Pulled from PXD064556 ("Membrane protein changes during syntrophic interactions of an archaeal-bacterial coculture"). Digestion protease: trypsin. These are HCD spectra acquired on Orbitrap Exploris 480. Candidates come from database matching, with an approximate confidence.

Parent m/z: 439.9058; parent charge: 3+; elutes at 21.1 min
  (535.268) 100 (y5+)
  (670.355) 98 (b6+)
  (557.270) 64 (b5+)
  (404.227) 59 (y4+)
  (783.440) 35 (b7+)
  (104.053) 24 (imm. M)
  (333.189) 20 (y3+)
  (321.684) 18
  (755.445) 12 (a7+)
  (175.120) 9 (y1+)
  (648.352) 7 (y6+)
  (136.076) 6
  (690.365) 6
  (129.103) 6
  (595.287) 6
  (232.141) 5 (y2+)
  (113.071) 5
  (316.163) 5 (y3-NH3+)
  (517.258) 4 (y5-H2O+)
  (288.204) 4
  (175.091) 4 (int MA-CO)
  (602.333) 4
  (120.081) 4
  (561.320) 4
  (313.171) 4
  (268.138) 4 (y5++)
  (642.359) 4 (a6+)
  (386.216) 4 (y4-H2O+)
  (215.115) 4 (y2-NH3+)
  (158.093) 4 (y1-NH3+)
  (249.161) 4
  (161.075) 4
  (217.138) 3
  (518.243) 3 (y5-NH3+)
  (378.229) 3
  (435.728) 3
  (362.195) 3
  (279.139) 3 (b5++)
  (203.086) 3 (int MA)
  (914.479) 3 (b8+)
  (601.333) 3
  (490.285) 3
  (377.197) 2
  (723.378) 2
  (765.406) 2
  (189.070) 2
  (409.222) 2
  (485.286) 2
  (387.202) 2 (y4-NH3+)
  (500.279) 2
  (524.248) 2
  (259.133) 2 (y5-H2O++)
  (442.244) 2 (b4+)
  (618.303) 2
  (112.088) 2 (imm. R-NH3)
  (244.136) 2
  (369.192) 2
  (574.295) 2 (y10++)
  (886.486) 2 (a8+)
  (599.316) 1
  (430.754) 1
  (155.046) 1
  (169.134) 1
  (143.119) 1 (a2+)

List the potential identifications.
AVRDDLIMATGR [99%]
Likely also present: GMEALAMR, 2+, precursor 439.72. Ions: b2+ 189.070, y3+ 377.197, y4+ 490.285, y5+ 561.320, y6+ 690.365